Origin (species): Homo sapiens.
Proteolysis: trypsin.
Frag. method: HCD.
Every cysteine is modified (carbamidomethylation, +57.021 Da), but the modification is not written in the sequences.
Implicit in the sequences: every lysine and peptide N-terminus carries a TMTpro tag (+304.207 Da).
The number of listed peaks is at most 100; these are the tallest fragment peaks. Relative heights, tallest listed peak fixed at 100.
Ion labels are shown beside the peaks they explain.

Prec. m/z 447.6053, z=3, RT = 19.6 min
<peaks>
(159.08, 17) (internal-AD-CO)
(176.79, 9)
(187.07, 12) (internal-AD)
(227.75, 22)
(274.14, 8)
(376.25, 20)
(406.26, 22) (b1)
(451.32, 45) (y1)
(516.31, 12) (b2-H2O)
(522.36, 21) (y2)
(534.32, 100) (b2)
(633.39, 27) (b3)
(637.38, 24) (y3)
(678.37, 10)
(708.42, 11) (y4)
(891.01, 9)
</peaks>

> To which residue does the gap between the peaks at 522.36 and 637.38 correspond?
A residue mass of 115.03, that of aspartate (D), matches the observed gap of 115.02.

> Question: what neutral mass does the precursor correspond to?
The calculation (m/z − 1.00728) × 3 returns 1339.794 Da.

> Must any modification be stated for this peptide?
No, there is none to report.

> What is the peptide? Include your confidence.
  TQVADAK - 0.99

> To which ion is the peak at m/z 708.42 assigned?
m/z 708.42 corresponds to y4, i.e. the last 4 residues (ADAK), charge 1+.

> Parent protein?
Inter-alpha-trypsin inhibitor heavy chain H2 (ITIH2, P19823), residues 368 to 374.